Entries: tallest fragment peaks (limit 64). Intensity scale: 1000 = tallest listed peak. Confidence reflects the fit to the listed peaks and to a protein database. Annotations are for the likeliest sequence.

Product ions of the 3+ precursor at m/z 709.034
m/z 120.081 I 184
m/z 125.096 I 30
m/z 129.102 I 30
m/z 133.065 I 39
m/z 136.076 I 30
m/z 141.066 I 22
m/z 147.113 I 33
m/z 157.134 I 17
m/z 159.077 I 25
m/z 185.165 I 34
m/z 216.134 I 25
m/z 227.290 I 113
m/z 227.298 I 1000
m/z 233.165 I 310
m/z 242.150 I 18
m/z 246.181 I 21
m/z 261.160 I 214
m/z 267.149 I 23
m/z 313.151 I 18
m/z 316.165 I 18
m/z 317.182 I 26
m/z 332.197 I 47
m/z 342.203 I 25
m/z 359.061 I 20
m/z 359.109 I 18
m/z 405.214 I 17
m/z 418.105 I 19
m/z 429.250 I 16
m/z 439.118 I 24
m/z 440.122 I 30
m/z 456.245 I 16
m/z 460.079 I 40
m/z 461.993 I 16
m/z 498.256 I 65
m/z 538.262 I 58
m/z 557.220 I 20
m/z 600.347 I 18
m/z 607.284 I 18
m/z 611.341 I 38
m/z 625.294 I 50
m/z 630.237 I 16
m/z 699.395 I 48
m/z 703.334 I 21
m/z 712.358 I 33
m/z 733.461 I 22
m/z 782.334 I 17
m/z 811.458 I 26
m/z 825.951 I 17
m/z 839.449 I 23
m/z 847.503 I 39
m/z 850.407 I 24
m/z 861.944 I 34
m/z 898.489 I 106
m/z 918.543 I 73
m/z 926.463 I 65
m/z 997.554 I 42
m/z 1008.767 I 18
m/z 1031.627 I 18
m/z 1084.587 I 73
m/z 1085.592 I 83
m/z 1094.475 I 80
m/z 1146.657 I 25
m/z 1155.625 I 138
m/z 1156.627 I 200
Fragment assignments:
| m/z | ion |
|---|---|
| 147.113 | y1 +K |
| 246.181 | y2 +V |
| 733.461 | y6 |
| 847.503 | y7 +N |
| 918.543 | y8 +A |
| 1031.627 | y9 +I |
| 1146.657 | y10 +D |
| 313.151 | b3 +SPQ |
| 538.262 | b6 +PGA |
| 625.294 | b7 +S |
| 850.407 | b9 +PQ |
| 1094.475 | b11 +ED |
| 129.102 | y1-H2O |
| 607.284 | b7-H2O |
| 120.081 | immonium F |
Peptide call: SPQPGASPQEDIANFQVLVK 99%
Mods: none
Calculated mass: 2124.0851 Da
Share of listed intensity explained: 17%
Neutral mass: 2124.080 Da

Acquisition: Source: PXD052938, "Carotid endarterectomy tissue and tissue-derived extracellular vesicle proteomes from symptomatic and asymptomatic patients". Material from Homo sapiens was analysed. Cleaved with trypsin. Fragment spectra were generated by HCD and measured on Orbitrap Exploris 480.